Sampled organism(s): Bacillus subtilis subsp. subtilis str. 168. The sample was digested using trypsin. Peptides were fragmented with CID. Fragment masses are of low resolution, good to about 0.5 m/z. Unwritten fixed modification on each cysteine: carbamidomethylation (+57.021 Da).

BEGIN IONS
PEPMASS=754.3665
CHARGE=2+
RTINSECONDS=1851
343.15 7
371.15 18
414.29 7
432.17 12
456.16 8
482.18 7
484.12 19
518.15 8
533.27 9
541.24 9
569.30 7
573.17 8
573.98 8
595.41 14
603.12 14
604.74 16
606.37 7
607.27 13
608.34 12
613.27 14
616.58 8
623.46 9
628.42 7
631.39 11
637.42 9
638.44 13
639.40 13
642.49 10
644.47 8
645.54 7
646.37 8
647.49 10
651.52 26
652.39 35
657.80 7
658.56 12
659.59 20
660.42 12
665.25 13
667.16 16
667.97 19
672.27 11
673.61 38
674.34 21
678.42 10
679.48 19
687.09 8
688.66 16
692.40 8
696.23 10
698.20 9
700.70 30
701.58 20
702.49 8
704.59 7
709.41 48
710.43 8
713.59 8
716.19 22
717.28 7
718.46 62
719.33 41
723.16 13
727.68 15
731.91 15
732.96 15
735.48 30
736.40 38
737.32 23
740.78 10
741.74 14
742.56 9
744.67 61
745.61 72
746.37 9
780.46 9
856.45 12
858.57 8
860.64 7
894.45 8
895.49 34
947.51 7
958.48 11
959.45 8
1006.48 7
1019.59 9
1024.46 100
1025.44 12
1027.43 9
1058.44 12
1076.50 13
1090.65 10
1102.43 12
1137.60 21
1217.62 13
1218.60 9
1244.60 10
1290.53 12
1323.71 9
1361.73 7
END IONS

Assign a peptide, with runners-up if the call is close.
IADAIEDQGYDVAK
ID confidence: 99%
Alternative assignments: none in contention

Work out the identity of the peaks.
- 343.15: a4+
- 371.15: b4+
- 414.29: y4-H2O+
- 432.17: y4+
- 569.30: y10++
- 595.41: y5+ or b6-H2O+
- 613.27: b6+
- 652.39: y6+
- 745.61: prec-H2O++
- 780.46: y7+
- 856.45: b8+
- 895.49: y8+
- 1006.48: y9-H2O+
- 1024.46: y9+
- 1025.44: y9+ isotope
- 1058.44: b10-H2O+
- 1076.50: b10+
- 1137.60: y10+
- 1290.53: b12+
- 1323.71: y12+
- 1361.73: b13+

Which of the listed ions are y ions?
y4, y6, y7, y8, y9, y10 and y12.